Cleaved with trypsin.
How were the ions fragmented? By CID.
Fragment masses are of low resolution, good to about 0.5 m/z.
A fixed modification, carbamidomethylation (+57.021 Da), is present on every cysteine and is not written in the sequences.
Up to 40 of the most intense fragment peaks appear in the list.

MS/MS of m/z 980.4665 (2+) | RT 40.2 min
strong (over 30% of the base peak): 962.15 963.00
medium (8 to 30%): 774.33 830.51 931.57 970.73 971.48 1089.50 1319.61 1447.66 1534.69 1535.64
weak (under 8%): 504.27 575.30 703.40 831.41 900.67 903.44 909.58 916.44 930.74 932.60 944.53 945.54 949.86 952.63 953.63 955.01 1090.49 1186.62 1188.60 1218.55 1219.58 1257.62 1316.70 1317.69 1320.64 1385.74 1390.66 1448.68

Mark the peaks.
1534.69 [y17+]; 1319.61 [y14+]; 774.33 [y9+]; 971.48 [precursor-H2O++]; 1089.50 [y12+]; 1447.66 [y16+]; 1535.64 [y17+ 13C]; 1218.55 [y13+]; 575.30 [y7+]; 1186.62 [b13+]; 1320.64 [y14+ 13C]; 903.44 [y10+]; 1257.62 [b14+]; 703.40 [y8+]; 1390.66 [y15+]; 1219.58 [y13+ 13C]; 909.58 [y20++]; 504.27 [y6+]; 1385.74 [b15+]; 1090.49 [y12+ 13C]; 1448.68 [y16+ 13C]

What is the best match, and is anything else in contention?
AAGLISGATEDAEAQADGAGGK
Reliability: high, 99%

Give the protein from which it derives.
PDZ domain-containing protein (CHLRE_06g265850v5, A0A2K3DN10), residues 520 to 541.

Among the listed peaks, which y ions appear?
y6, y7, y8, y9, y10, y12, y13, y14, y15, y16, y17 and y20.

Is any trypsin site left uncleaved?
Count: 0.